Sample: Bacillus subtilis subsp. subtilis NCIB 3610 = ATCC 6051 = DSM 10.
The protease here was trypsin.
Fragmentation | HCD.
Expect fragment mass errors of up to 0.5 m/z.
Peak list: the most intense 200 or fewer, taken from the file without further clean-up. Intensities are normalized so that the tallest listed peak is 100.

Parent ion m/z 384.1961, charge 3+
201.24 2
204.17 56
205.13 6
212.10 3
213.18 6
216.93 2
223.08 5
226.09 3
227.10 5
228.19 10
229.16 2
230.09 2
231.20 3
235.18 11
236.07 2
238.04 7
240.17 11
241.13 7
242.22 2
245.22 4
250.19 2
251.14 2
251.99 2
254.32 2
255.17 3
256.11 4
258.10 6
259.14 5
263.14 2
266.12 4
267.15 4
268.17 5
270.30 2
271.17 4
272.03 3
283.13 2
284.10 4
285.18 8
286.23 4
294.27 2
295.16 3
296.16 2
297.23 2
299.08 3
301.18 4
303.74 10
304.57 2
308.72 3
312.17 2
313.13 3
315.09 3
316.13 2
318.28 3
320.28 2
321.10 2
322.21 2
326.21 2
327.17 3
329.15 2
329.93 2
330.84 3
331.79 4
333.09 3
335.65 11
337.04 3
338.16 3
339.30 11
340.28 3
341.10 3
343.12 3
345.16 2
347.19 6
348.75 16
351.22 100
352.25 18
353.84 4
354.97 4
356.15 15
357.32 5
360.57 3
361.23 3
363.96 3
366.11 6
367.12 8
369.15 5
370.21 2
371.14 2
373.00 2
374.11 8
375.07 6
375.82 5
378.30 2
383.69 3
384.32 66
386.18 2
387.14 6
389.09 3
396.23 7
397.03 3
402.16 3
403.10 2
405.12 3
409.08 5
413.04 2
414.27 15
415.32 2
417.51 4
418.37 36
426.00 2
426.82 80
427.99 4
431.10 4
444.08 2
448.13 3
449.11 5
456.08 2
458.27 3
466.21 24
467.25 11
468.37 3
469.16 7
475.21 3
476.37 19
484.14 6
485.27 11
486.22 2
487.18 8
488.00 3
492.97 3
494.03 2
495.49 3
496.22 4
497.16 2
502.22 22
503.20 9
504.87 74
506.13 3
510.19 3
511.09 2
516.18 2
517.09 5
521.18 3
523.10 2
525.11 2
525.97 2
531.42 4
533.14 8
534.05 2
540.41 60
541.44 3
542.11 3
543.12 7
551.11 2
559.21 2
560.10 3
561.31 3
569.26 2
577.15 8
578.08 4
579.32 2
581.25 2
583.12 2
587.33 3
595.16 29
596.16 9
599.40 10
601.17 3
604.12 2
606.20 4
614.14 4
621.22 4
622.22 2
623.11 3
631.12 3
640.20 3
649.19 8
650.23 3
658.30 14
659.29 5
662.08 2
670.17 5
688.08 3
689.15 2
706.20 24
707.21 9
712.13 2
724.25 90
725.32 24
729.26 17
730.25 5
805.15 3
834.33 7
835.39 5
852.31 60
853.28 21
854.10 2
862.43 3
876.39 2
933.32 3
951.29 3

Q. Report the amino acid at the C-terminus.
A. Lysine [K].

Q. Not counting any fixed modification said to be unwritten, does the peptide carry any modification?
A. No, nothing to report.

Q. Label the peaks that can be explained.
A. y2+ (204.17); b4+ (299.08); y3+ (351.22); y3+ M+1 (352.25); y7++ (426.82); y4+ (466.21); y8++ (476.37); y9++ (504.87); y10++ (540.41); y5+ (595.16); y5+ M+1 (596.16); y6+ (724.25); y6+ M+1 (725.32); y7+ (852.31); y7+ M+1 (853.28)

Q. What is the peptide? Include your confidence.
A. AAGVKEEDFGK, 0.99

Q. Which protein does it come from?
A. Dihydroxy-acid dehydratase (ilvD, P51785), residues 24 to 34.

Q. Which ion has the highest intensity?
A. Peak at m/z 351.22, assigned y3+: the last 3 residues (FGK), charge 1+.